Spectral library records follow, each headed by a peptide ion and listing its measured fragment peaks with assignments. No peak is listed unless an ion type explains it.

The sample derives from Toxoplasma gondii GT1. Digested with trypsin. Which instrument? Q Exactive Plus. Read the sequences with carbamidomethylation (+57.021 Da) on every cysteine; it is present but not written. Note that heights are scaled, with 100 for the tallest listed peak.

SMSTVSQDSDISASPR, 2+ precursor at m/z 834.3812
175.118 5 y1
191.084 19 a2
219.079 27 b2
272.170 15 y2
288.100 7 b3-H2O
306.111 5 b3
359.205 19 y3
389.147 29 b4-H2O
430.242 9 y4
488.219 7 b5-H2O
517.275 24 y5
630.358 25 y6
745.372 5 y7
832.416 22 y8
947.441 27 y9
1075.508 15 y10
1162.529 100 y11
1261.600 20 y12
1362.648 5 y13
P(correct): 99%

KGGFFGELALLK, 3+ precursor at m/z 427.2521
102.055 18 Imm-E
120.081 100 Imm-F
129.102 19 y1-H2O
130.086 13 y1-NH3
147.112 22 y1
157.134 6 internal-LA-CO
185.129 13 internal-LA
187.071 14 internal-GE
260.196 21 y2
262.119 4 internal-GGF
298.212 6 internal-LAL
362.216 3 a4
373.279 11 y3
390.213 38 b4
444.318 26 y4
519.264 3 b5-H2O
537.280 6 b5
557.397 16 y5
594.295 8 b6
723.335 14 b7
743.458 12 y7
P(correct): 99%

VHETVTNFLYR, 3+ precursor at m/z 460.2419
102.055 4 Imm-E
110.072 13 Imm-H
112.087 1 Imm-R-NH3
120.081 100 Imm-F
136.075 14 Imm-Y
158.092 4 y1-NH3
173.128 5 internal-TV-CO
175.119 23 y1
183.112 1 internal-TV-H2O
201.124 2 internal-TV
216.099 4 internal-TN
237.134 15 b2
267.108 4 internal-HE
321.155 5 y2-NH3
334.174 4 b6 2+
338.181 35 y2
366.176 7 b3
439.230 2 a4
449.214 8 b4-H2O
451.265 22 y3
467.225 10 b4
548.282 7 b5-H2O
566.291 7 b5
598.333 13 y4
649.326 4 b6-H2O
667.334 1 b6
712.376 10 y5
763.365 1 b7-H2O
781.381 6 b7
796.390 4 y6-NH3
P(correct): 99%

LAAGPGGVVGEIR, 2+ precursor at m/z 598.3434
86.097 100 Imm-L/I
102.055 3 Imm-E
157.133 25 a2
175.119 6 y1
185.128 38 b2
200.102 5 internal-AAG
256.166 4 b3
269.125 3 internal-GPGG
283.142 3 internal-AGPG
288.202 13 y2
300.153 4 internal-GEI
311.170 5 internal-PGGV
313.187 5 b4
400.218 14 y3-NH3
442.254 40 y9 2+
470.760 3 y10 2+
474.266 18 y4
573.335 32 y5
672.399 4 y6
729.421 21 y7
786.447 24 y8
883.496 37 y9
940.511 15 y10
1011.560 23 y11
P(correct): 99%